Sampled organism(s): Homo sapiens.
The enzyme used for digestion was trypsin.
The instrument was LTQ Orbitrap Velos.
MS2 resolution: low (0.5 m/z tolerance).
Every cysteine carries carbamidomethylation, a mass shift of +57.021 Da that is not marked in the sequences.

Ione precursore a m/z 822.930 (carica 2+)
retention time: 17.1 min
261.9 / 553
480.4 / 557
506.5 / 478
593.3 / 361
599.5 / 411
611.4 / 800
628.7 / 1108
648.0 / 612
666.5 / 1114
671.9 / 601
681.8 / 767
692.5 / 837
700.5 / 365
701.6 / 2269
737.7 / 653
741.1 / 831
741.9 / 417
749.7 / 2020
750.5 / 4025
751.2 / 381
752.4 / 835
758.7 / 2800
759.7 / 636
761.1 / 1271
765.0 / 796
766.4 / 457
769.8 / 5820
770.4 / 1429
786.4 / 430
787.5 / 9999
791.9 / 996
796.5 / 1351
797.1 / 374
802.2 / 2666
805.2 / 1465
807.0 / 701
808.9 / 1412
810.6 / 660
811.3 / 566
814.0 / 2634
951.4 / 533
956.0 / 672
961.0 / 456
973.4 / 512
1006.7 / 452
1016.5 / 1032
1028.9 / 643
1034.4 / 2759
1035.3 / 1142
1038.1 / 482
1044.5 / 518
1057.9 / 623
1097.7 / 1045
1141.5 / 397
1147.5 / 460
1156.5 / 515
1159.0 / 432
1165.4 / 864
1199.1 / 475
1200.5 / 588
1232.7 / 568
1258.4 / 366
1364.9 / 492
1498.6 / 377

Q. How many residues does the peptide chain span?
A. Residue count: 14.

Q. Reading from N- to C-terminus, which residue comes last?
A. Lysine, written K.

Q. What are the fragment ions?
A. [(261.9, "y2"), (1034.4, "y9"), (1165.4, "y10"), (701.6, "y12^2"), (758.7, "y13^2"), (611.4, "b5"), (973.4, "b8"), (1016.5, "y9-H2O"), (1147.5, "y10-H2O"), (692.5, "b12^2 or y12-H2O^2"), (749.7, "b13^2 or y13-H2O^2"), (814.0, "p-H2O^2"), (1035.3, "y9 M+1")]

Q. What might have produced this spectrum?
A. KDVHMPKHPELADK (99%)

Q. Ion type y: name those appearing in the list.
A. y2, y9, y10, y12 and y13.

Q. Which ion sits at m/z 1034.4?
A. Assignment for m/z 1034.4: y9, i.e. the last 9 residues (PKHPELADK), charge 1+.

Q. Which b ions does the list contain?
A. b5 and b8.